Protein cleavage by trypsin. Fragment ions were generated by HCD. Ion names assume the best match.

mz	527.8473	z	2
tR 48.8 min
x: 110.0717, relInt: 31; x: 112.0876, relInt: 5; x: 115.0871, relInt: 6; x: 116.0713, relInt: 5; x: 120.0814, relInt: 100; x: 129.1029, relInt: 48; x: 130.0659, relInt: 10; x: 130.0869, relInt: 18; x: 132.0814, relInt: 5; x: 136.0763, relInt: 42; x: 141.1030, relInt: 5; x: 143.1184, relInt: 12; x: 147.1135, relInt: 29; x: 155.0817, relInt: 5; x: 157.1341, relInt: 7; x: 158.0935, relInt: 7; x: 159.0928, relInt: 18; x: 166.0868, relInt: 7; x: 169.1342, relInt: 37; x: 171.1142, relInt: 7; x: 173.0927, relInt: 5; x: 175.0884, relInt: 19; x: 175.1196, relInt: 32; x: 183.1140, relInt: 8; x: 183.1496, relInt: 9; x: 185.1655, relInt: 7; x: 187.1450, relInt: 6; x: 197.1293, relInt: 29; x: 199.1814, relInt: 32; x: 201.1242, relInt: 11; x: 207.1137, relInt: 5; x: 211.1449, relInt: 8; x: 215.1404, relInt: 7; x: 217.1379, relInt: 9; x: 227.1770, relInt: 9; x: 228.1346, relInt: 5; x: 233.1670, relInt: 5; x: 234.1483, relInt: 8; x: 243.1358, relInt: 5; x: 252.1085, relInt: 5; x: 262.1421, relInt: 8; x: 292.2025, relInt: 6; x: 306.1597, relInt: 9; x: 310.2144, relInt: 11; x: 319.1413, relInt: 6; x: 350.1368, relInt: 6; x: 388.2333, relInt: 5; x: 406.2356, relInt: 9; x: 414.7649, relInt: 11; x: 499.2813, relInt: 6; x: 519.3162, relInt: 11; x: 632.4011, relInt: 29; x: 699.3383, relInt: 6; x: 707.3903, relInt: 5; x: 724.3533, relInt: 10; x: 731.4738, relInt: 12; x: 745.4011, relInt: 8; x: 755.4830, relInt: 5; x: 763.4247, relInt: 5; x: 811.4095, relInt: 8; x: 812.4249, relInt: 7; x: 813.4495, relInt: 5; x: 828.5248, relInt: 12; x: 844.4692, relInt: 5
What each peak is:
- y1-H2O, 129.1029
- y1-NH3, 130.0869
- y1, 147.1135
- a2, 199.1814
- b2, 227.1770
- y2, 234.1483
- int. LPV, 310.2144
- y4, 406.2356
- y8(2+), 414.7649
- y5, 519.3162
- y6, 632.4011
- y7, 731.4738
- y8, 828.5248
Top hit: LLPVIITASK
Estimated confidence: 99%
Formula: C50H91N11O13 | Calculated monoisotopic mass: 1053.6798 Da | Precursor mass error: +0.3 ppm | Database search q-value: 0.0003 | Neutral mass: 1053.680 Da | Order taken from the database: T7-A8